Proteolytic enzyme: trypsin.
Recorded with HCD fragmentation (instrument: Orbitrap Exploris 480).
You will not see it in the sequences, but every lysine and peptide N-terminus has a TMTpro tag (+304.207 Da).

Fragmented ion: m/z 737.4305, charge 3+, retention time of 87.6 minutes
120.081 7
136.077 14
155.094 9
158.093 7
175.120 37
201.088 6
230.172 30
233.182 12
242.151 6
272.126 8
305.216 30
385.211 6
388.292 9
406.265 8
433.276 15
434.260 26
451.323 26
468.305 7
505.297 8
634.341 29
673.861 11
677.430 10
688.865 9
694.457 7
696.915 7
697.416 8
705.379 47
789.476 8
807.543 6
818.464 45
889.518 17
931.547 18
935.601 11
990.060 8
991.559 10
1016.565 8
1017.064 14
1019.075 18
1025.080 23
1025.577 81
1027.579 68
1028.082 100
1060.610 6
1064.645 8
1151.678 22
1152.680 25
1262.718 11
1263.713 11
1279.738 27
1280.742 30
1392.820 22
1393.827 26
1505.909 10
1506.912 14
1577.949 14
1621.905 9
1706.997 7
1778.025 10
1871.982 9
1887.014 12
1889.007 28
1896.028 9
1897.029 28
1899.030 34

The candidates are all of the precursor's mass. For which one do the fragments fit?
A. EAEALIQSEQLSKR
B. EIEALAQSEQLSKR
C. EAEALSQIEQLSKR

A = EAEALIQSEQLSKR.

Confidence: secure, 99%
Peaks accounted for: 705.379 -> b4 | 818.464 -> b5 | 175.120 -> y1 | 1280.742 -> y8 isotope | 305.216 -> cleaved tag | 634.341 -> b3 | 1279.738 -> y8 | 434.260 -> b1 | 1393.827 -> y9 isotope | 1152.680 -> y7 isotope | 1151.678 -> y7 | 1392.820 -> y9 | 931.547 -> b6 | 1506.912 -> y10 isotope | 1263.713 -> y8-NH3 isotope | 935.601 -> y5 | 1262.718 -> y8-NH3 | 677.430 -> y3-NH3 | 1505.909 -> y10 | 505.297 -> b2 | 272.126 -> int AEA | 406.265 -> a1 | 697.416 -> y9(2+) isotope | 1064.645 -> y6 | 694.457 -> y3 | 468.305 -> y5(2+) | 696.915 -> y9(2+) | 158.093 -> y1-NH3 | 385.211 -> int AEAL | 807.543 -> y4